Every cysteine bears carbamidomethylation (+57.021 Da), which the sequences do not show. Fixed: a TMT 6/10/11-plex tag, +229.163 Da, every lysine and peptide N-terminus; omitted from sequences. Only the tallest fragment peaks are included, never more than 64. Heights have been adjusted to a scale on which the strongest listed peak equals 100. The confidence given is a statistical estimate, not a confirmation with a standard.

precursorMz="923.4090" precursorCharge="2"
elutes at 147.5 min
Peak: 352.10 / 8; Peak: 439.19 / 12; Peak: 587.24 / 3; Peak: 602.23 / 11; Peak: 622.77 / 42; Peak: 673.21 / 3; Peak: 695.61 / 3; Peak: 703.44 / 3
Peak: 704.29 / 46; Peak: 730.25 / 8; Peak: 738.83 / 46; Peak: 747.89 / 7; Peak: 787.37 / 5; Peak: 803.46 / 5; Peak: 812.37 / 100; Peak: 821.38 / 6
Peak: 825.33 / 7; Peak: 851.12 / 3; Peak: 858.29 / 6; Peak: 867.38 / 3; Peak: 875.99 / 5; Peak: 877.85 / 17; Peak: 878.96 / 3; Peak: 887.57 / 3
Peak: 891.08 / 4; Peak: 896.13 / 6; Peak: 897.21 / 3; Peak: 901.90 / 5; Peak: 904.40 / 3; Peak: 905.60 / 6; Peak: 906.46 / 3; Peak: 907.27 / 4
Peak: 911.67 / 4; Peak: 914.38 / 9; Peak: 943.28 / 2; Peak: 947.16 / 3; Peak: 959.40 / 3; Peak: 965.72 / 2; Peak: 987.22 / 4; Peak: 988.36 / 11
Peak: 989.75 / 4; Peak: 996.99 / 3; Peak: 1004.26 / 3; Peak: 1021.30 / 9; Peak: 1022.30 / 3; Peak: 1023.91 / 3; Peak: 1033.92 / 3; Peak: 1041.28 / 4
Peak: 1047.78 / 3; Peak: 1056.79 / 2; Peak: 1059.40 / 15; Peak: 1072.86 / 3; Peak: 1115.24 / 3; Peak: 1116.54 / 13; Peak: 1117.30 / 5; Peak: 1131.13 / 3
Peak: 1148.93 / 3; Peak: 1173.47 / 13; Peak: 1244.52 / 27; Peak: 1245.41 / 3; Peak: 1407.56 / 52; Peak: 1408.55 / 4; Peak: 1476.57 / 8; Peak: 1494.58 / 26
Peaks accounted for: 352.10 [y2 +FW], 439.19 [y3 +S], 602.23 [y4 +Y], 673.21 [y5 +A], 787.37 [y6 +N], 858.29 [y7 +A], 1021.30 [y8 +Y], 825.33 [b5], 988.36 [b6 +Y], 1059.40 [b7 +A], 1173.47 [b8 +N], 1244.52 [b9 +A], 1407.56 [b10 +Y], 1494.58 [b11 +S], 1476.57 [b11-18], 914.38 [parent-18(2+)], 1022.30 [y8 13C], 1245.41 [b9 13C], 1408.55 [b10 13C]
Suggested sequence: GTCNYYANAYSFW - high, 99%
Modified residues: only the fixed ones | Calculated monoisotopic mass: 1844.8031 Da | Matched intensity: 36% | Taxon: Homo sapiens | Observed mass: 1844.803 Da | Termini: one end was not made by the enzyme | Stretches of unproven order: G1-Y5, F12-W13

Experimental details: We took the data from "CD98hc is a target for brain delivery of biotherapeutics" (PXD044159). The sample is from Homo sapiens. The digest was prepared with trypsin. Mass spectrometer: Orbitrap Fusion. Fragmentation method: CID. The fragment scans are low resolution (about ±0.5 m/z).